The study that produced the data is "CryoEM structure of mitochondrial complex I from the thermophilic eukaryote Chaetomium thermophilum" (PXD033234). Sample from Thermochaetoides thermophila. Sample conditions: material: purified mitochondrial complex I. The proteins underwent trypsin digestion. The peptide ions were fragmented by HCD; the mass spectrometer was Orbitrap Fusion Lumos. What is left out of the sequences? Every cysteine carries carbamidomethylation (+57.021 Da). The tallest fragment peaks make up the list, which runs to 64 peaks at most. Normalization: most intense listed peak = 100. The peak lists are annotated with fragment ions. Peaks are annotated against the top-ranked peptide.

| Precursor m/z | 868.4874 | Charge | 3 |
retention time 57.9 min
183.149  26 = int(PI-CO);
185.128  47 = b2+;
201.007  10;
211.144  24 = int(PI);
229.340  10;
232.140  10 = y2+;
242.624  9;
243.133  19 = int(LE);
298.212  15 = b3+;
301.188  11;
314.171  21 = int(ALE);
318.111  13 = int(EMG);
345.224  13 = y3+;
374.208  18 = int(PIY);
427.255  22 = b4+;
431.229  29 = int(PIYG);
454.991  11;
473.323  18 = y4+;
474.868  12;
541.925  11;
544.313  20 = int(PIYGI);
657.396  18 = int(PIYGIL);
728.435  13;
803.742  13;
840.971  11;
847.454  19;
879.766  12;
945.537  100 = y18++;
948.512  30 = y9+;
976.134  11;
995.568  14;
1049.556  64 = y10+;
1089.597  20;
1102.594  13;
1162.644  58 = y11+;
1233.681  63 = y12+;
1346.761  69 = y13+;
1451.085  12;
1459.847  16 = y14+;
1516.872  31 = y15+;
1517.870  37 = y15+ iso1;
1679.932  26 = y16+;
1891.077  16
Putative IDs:
* LALEMGVPIYGILALTTTASDKIGR: 0.99
Calculated mass: 2602.4404 Da
Mass error: -0.0 ppm
Share of listed intensity explained: 78%
Taxon: Chaetomium thermophilum
Neutral mass: 2602.440 Da